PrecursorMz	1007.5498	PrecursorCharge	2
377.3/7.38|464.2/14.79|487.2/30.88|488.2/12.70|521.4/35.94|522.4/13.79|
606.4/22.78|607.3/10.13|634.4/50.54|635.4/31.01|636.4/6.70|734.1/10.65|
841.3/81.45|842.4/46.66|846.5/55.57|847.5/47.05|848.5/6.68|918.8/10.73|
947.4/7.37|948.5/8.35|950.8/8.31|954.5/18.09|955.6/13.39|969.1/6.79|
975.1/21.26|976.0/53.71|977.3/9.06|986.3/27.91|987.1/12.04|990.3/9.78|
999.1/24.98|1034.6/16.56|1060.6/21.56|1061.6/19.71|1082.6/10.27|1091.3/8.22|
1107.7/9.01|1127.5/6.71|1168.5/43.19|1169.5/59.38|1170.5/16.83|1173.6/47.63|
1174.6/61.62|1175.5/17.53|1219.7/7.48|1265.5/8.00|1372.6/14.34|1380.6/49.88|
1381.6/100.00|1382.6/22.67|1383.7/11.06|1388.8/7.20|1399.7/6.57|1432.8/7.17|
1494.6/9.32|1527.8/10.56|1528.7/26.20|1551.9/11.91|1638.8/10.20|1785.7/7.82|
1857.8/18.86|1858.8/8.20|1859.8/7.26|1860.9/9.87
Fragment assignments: 377.3 = b1, 464.2 = b2, 487.2 = y4, 488.2 = y4 13C, 521.4 = b3, 522.4 = b3 13C, 606.4 = a4, 634.4 = b4, 841.3 = y7, 842.4 = y7 13C, 846.5 = b6, 947.4 = b7, 954.5 = y8, 955.6 = y8 13C, 1060.6 = b8, 1168.5 = y10, 1173.6 = b9, 1265.5 = y11-H2O, 1380.6 = y12, 1527.8 = b12
Match: (+229.16)-FSGLPDTLLPQEPSQR, probability 99%
PTMs: a TMT 6/10/11-plex tag on the N-terminus | Chemical formula: C87[13C]4H145N22[15N]O28 | Backbone bonds with an ion: 9 of 15 | Protein: Adipolin (C1qtnf12, Q8R2Z0) | Protein positions: 139-154 | Neutral mass: 2013.085 Da

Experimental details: The sample analysed here came from Mus musculus. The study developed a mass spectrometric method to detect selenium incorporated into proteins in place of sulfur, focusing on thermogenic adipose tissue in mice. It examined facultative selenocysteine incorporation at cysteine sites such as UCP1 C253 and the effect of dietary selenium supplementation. The sample was digested using trypsin. The measurements used LTQ Orbitrap Velos as the mass spectrometer and CID for fragmentation. Low-resolution MS/MS; allow 0.5 m/z on fragment masses.